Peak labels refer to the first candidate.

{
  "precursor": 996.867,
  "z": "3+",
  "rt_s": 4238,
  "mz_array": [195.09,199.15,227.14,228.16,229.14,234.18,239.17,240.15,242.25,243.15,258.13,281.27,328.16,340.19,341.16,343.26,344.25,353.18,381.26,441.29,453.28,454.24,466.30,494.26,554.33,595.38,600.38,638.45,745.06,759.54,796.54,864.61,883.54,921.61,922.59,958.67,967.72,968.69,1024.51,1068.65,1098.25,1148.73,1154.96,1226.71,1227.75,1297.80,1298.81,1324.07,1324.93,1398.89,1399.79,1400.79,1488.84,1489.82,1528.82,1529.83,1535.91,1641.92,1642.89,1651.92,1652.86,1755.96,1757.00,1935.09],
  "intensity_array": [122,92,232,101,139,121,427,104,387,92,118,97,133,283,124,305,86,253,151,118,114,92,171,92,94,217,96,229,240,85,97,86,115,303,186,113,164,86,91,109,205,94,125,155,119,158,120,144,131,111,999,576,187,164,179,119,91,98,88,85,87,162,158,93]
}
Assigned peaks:
234.18,y2
381.26,y3
494.26,y4
638.45,y6
921.61,y9
1068.65,y10
1226.71,y12
1297.80,y13
1398.89,y14
1535.91,y15
967.72,y19^2+
1024.51,y20^2+
1324.07,y25^2+
242.25,b2
343.26,b3
759.54,y15-H2O^2+
958.67,y19-H2O^2+
922.59,y9 iso1
1227.75,y12 iso1
1298.81,y13 iso1
Putative peptide: LKTPEIIFLGPDEHTAGTFPSVGSLFSK
Match confidence: confident
Modifications: none | Molecular formula: C139H214N32O41 | Intensity explained: 30% | Bonds covered: 14 of 27 | Protein: NAD-specific glutamate dehydrogenase (Tb09.160.4310, Q38EX6) | Position in protein: 561-588

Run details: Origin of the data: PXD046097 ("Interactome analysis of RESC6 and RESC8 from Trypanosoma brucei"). Species sampled: Trypanosoma brucei. Sample conditions: strain: procyclic form 29-13; material: mitochondrial extract; extract: streptavidin pulldown of biotinylated proteins; genotype: RESC8-TurboID, RESC14 RNAi. The enzyme used for digestion was trypsin. Which instrument and fragmentation? Orbitrap Fusion Lumos and HCD. Fragment m/z values are accurate only to about 0.5.